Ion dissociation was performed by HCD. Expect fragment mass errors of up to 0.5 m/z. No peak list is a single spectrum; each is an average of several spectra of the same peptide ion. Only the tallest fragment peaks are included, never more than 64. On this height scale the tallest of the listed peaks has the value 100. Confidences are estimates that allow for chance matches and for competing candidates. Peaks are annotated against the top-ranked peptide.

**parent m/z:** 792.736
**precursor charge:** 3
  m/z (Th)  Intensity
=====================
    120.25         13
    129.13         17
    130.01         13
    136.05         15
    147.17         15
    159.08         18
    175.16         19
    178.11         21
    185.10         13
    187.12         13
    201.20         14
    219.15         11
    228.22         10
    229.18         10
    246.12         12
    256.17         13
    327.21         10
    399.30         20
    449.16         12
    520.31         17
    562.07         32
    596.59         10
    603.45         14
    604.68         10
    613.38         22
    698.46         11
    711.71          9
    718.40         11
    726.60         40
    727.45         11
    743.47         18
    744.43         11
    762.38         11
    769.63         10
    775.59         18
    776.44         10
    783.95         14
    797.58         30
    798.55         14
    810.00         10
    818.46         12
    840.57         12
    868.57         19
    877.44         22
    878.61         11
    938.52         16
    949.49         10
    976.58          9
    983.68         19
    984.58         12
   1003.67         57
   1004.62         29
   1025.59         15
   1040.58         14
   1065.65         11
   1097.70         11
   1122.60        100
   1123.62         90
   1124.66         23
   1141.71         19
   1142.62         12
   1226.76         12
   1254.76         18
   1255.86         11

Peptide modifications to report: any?
Nope.

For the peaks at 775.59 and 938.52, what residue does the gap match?
Gap 162.93: tyrosine (Y), residue mass 163.06.

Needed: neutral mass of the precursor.
A neutral mass of 2375.186 Da follows from (m/z − 1.00728) × 3.

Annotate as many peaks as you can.
- 147.17: y1 +K
- 603.45: y5
- 718.40: y6 +D
- 775.59: y7 +G
- 938.52: y8 +Y
- 1025.59: y9 +S
- 1122.60: y10 +P
- 562.07: y10++
- 256.17: b2 +RV
- 178.11: b3++ +V
- 613.38: b5 +EE
- 726.60: b6 +I
- 797.58: b7 +A
- 399.30: b7++
- 868.57: b8 +A
- 983.68: b9 +D
- 1040.58: b10 +G
- 1141.71: b11 +T
- 1254.76: b12 +L
- 698.46: a6
- 840.57: a8
- 228.22: a2 or y2-H2O
- 136.05: imm(Y)
- 727.45: b6 isotope
- 776.44: y7 isotope
- 798.55: b7 isotope
- 984.58: b9 isotope
- 1142.62: b11 isotope
- 1255.86: b12 isotope

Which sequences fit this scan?
RVVEEIAADGTLPSYGDLEDVK
Match confidence: 0.99

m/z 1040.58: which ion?
You are looking at b10 at m/z 1040.58, which corresponds to the first 10 residues (RVVEEIAADG), charge 1+.

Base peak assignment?
m/z 1122.60 is identified as y10, representing the last 10 residues (PSYGDLEDVK), charge 1+.